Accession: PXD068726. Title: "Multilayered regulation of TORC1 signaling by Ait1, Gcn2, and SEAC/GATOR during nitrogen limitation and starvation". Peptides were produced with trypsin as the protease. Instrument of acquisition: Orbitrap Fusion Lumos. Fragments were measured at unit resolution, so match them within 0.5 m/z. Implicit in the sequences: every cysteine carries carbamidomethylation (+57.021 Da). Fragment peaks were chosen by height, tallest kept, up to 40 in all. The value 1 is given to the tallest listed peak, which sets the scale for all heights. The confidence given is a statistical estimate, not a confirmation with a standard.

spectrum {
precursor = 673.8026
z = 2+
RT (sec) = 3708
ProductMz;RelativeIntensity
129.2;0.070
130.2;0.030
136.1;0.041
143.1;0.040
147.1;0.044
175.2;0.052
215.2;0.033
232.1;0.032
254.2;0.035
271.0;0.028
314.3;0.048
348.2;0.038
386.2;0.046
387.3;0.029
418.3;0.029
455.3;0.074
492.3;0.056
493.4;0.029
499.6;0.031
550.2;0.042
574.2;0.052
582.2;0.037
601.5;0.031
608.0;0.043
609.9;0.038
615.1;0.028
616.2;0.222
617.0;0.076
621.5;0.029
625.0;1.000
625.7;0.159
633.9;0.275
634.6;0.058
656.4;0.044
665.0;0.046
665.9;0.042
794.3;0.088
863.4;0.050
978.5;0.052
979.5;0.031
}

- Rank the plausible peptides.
  NRDS[+79.9663]GYGVSVGR (near certain)

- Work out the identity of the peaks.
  [(136.1, "Y immonium"), (175.2, "y(1)+"), (215.2, "y(2)-NH3+"), (232.1, "y(2)+"), (254.2, "b(2)-NH3+"), (271.0, "b(2)+"), (314.3, "y(3)-NH3+"), (386.2, "b(3)+"), (418.3, "y(4)+"), (455.3, "b(4)-H3PO4+"), (574.2, "y(6)+"), (582.2, "a(5)+"), (625.0, "p-H3PO4++"), (794.3, "y(8)+"), (863.4, "y(9)-H3PO4+"), (978.5, "y(10)-H3PO4+"), (979.5, "y(10)-H3PO4+ 13C")]

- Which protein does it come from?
  Aspartate-semialdehyde dehydrogenase (HOM2, P13663), residues 315 to 326.

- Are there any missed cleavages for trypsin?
  Cleavage did not occur after R2; the total is 1.

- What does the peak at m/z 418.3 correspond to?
  m/z 418.3: y(4)+, the last 4 residues (SVGR), charge 1+.